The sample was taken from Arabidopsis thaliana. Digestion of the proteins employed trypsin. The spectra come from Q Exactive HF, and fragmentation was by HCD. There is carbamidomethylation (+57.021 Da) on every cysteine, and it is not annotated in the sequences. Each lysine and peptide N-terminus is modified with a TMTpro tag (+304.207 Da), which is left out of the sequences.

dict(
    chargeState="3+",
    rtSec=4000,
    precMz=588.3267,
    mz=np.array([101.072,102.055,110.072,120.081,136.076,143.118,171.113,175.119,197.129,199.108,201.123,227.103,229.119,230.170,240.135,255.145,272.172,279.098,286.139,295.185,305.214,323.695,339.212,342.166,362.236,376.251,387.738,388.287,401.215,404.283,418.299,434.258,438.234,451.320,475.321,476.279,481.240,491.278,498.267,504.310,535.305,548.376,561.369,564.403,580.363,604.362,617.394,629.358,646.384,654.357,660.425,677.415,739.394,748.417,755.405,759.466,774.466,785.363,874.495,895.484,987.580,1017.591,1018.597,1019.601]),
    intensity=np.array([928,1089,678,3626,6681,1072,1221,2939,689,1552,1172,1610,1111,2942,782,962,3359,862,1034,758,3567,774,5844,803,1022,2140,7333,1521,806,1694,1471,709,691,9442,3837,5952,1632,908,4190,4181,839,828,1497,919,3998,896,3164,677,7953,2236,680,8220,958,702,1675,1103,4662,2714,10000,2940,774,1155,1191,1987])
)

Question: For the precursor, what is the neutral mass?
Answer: Computed: 1761.958 Da. Method: (m/z − 1.00728) × 3.

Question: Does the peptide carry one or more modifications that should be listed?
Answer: No, there is none to report.

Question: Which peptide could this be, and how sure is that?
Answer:
* AQLYDLTGVPPER [98%]

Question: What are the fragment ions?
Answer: 175.12 is y(1), 401.22 is y(3), 498.27 is y(4), 654.36 is y(6), 755.41 is y(7), 376.25 is b(1), 504.31 is b(2), 617.39 is b(3), 895.48 is b(5), 481.24 is y(4)-NH3, 101.07 is immonium Q, 102.06 is immonium E, 136.08 is immonium Y, 305.21 is intact tag
Likely co-fragmented peptide: GNLGIDLPPEK/3 at m/z 587.69, with 451.32 is y(1), 476.28 is b(2), 580.36 is y(2), 646.38 is b(4), 677.42 is y(3), 759.47 is b(5), 774.47 is y(4), 874.50 is b(6), 987.58 is b(7)